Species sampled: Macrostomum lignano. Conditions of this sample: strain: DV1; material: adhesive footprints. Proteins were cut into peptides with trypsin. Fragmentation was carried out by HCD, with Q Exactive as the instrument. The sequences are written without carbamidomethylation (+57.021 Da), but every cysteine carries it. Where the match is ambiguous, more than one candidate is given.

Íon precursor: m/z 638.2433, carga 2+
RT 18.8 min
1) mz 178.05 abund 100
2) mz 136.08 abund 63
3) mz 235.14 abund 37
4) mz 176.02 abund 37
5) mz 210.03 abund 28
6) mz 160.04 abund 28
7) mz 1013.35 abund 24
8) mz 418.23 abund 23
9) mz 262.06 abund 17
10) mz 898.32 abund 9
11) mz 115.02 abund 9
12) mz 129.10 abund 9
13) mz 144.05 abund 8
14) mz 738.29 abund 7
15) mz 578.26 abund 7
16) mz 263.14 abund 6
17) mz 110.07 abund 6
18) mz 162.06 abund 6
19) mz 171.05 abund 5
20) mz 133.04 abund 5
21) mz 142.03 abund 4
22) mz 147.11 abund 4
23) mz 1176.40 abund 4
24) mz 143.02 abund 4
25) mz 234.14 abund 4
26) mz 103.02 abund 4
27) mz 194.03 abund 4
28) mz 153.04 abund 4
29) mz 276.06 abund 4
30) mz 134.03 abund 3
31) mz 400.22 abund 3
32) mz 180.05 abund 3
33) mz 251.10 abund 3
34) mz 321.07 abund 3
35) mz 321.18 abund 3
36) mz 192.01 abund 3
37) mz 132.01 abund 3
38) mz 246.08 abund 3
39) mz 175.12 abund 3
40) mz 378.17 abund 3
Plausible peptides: {"VYDCCCPSSK": "very strong"}
Modified residues: only the fixed ones
Calculated mass: 1274.4730 Da
Order not shown by the fragments: none
Peak annotations: {"136.08": "Y immonium", "235.14": "a2", "1013.35": "y8", "418.23": "y4", "898.32": "y7", "129.10": "y1-H2O", "738.29": "y6", "578.26": "y5", "263.14": "b2", "133.04": "C(cam) immonium", "147.11": "y1", "1176.40": "y9", "234.14": "y2", "400.22": "y4-H2O", "321.18": "y3", "378.17": "b3"}